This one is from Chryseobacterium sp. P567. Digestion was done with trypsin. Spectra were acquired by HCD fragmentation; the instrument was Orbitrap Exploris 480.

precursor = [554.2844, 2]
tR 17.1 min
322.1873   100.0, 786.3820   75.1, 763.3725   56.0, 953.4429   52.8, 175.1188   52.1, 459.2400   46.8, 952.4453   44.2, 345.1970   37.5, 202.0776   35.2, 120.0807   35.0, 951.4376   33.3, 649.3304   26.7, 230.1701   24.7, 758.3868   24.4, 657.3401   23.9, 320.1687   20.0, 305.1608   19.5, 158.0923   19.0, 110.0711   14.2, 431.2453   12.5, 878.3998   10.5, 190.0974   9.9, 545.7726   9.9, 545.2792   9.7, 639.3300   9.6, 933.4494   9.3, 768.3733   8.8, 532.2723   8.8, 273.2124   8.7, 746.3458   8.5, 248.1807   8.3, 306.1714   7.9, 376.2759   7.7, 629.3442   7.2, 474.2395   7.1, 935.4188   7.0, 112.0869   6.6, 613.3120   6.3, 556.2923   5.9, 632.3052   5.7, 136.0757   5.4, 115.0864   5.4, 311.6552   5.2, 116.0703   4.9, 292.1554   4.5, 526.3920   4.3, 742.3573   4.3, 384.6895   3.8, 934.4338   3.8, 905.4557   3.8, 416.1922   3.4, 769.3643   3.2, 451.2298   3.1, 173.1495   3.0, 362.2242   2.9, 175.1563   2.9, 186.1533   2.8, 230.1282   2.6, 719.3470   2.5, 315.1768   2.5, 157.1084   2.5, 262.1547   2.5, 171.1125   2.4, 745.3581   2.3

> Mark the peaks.
175.1188 y1 +R, 322.1873 y2 +F, 451.2298 y3 +E, 649.3304 y5 +PT, 763.3725 y6 +N, 345.1970 b1 +(tmt)-D, 459.2400 b2 +N, 556.2923 b3 +P, 657.3401 b4 +T, 786.3820 b5 +E, 933.4494 b6 +F, 157.1084 y1-H2O, 158.0923 y1-NH3, 305.1608 y2-NH3, 632.3052 y5-NH3, 745.3581 y6-H2O, 746.3458 y6-NH3, 639.3300 b4-H2O, 768.3733 b5-H2O, 431.2453 a2, 629.3442 a4, 758.3868 a5, 905.4557 a6, 545.2792 prec-H2O^2, 545.7726 prec-NH3^2, 112.0869 immonium R-NH3, 120.0807 immonium F, 230.1701 tag ion

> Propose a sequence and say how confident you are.
  (tmt)-DNPTEFR (confidence 0.99)